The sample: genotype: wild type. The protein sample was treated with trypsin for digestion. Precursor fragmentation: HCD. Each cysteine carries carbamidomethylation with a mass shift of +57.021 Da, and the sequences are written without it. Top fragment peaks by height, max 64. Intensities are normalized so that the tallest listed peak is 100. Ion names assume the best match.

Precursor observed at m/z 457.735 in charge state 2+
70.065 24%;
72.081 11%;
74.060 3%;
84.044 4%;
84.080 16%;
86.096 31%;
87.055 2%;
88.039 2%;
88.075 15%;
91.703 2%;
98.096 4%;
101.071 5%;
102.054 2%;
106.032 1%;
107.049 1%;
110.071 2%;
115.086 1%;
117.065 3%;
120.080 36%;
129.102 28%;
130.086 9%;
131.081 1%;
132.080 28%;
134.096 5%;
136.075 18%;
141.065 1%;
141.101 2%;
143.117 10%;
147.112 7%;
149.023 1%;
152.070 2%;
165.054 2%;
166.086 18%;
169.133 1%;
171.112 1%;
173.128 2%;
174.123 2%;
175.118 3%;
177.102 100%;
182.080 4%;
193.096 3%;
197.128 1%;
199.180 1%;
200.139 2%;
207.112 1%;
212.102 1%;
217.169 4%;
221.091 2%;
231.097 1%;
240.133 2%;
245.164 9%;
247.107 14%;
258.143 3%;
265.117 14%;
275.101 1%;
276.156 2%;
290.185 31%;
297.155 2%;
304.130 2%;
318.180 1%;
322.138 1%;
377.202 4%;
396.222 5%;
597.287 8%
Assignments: no assignments
Interpretation: not identified